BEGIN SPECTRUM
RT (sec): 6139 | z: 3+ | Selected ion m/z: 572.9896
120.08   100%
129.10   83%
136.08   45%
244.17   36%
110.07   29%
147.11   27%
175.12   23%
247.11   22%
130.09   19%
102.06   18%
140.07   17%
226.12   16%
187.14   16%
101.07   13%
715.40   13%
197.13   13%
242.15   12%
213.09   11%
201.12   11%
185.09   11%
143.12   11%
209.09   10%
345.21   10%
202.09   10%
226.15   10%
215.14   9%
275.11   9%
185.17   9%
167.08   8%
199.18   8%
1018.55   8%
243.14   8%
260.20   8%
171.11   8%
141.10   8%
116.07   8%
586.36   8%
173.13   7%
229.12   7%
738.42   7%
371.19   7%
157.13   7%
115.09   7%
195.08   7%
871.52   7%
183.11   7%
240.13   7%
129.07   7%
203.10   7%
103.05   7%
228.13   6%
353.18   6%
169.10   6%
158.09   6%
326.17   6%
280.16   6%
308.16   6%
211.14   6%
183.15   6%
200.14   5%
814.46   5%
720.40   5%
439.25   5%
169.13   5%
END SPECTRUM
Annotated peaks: {"immonium Q": 101.07, "a1": 102.06, "immonium F": 120.08, "y1-H2O": 129.10, "y1-NH3": 130.09, "y1": 147.11, "a2": 203.10, "b2-H2O": 213.09, "y2-H2O": 226.15, "y4-H2O^2": 228.13, "y2": 244.17, "b3-H2O": 326.17, "y3": 345.21, "b4-H2O": 439.25, "y5": 586.36, "y6": 715.40, "b7-H2O": 738.42, "y7": 814.46, "y9": 1018.55}
Possible identities: {"ETLINKGFVEIQTPK": 0.99}
PTMs: none; Elemental formula: C78H129N19O24; Calculated monoisotopic mass: 1715.9458 Da; Cleavages seen: 7 of 14; Source protein: Aspartate--tRNA ligase, cytoplasmic (DARS1, P14868)

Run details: Taxonomy: Homo sapiens. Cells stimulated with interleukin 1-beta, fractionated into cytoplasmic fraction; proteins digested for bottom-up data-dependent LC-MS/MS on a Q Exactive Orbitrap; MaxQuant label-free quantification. Experimental condition: strain: HUVEC (primary human umbilical vein endothelial cells); material: endothelial cells; treatment: interleukin 1-beta; extract: cytoplasmic fraction; method: Q Exactive, data-dependent acquisition, label-free. Digestion was done with trypsin. Precursors were fragmented using HCD.